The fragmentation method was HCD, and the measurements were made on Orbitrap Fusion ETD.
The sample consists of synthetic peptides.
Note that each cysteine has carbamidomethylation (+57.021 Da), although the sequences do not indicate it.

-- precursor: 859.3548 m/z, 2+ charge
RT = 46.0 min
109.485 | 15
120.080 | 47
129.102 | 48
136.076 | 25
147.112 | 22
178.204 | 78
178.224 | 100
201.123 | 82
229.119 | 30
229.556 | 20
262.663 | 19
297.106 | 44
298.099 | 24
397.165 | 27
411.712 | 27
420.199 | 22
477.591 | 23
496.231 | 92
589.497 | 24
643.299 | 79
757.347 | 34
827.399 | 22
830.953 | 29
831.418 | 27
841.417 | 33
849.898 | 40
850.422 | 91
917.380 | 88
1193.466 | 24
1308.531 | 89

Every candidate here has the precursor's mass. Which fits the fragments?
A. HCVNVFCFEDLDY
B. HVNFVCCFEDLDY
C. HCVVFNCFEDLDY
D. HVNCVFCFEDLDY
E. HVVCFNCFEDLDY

HCVVFNCFEDLDY, labeled C. How many b and y ions does each candidate match? 7 for A, 5 for B, 9 for C, 5 for D and 7 for E.

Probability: 99%
Ion assignments: 496.231 [b4], 1308.531 [b10], 917.380 [b7], 201.123 [internal-DL-CO], 643.299 [b5], 120.080 [imm. F], 297.106 [y2], 757.347 [b6], 229.119 [internal-DL], 397.165 [b3], 136.076 [imm. Y], 298.099 [b2], 1193.466 [b9]